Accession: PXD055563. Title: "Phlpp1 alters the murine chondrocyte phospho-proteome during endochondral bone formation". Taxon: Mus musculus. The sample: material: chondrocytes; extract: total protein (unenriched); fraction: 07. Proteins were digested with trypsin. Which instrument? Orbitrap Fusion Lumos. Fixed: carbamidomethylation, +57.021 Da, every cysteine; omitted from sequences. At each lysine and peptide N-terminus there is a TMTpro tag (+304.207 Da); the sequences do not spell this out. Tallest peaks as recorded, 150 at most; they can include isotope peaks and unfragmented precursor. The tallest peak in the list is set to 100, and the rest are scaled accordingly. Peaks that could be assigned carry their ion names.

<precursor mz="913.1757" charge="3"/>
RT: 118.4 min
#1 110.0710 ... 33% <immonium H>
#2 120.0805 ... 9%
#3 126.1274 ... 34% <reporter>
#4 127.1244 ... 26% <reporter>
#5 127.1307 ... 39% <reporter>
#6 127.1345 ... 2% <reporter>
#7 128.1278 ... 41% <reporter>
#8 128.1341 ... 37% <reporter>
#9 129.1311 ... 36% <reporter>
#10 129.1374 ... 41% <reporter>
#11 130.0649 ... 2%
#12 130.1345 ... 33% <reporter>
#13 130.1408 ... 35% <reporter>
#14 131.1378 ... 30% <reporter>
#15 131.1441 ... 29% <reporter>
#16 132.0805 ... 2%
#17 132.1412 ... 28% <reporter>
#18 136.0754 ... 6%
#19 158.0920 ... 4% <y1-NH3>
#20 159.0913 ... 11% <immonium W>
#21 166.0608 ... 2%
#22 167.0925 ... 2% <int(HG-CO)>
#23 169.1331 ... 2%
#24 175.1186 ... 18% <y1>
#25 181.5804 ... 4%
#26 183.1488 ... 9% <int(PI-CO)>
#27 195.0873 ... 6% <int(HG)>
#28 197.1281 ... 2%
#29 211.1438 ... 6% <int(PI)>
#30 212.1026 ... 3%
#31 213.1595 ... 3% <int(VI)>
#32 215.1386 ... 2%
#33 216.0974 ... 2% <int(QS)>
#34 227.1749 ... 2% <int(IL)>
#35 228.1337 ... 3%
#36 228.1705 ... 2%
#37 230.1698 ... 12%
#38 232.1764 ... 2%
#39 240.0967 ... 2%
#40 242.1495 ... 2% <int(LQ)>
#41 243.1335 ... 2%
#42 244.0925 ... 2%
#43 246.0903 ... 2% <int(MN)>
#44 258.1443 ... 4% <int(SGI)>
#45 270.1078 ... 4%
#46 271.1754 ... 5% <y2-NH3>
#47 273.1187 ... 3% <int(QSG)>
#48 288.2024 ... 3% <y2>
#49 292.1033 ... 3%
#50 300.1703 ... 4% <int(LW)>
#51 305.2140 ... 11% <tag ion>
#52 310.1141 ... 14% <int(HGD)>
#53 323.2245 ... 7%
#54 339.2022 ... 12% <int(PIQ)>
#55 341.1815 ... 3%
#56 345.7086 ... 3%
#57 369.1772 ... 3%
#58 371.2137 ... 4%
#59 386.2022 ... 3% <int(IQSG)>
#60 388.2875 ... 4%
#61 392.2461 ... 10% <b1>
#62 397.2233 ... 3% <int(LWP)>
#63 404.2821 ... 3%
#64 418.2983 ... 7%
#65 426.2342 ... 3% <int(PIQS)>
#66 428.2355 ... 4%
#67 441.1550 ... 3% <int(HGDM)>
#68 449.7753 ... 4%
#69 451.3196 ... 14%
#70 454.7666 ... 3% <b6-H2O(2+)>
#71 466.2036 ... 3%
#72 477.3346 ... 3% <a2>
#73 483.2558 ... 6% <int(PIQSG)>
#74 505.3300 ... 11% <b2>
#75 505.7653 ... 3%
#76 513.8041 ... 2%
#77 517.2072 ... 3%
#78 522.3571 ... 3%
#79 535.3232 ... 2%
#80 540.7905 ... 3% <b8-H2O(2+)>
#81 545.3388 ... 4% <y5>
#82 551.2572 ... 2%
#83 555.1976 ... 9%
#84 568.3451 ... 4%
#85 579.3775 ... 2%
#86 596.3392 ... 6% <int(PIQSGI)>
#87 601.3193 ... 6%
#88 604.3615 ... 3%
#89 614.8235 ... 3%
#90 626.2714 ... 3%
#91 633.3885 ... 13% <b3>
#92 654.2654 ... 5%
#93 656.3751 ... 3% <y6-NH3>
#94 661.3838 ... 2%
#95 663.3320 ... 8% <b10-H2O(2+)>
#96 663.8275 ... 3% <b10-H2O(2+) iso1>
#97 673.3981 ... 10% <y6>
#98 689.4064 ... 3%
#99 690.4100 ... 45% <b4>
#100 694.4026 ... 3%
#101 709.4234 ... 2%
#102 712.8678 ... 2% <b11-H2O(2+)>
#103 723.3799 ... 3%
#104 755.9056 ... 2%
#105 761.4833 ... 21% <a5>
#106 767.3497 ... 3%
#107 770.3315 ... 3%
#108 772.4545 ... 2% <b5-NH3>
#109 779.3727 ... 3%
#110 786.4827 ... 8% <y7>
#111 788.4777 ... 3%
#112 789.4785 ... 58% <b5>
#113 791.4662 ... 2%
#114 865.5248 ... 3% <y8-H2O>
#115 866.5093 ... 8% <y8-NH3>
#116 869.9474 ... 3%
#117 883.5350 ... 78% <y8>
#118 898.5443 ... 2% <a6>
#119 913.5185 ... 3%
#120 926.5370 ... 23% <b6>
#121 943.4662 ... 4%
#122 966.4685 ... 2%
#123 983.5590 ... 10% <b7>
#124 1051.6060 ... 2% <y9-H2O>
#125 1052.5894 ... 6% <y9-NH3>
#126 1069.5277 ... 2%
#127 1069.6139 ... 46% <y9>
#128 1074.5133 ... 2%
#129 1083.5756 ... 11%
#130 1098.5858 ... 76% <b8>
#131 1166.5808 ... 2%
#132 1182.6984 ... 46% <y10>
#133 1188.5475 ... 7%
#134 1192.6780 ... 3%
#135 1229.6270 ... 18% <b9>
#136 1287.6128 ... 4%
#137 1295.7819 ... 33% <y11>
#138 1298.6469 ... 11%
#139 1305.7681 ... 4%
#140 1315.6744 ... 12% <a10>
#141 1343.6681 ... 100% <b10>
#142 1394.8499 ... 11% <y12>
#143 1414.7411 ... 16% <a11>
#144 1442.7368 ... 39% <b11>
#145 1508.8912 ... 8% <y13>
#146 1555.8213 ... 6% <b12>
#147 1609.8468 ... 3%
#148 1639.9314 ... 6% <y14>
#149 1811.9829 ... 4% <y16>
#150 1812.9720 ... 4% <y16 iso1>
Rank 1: SLQGVHGDMNVILWPIQSGILR
Estimated confidence: confident, 99%
Precursor mass error: -0.6 ppm
Bond coverage: 19 of 21
Protein's organism: Mus musculus
Measured neutral mass: 2736.505 Da
Cleavage: one end was not made by the enzyme
Residues the ladder does not order: S18-I20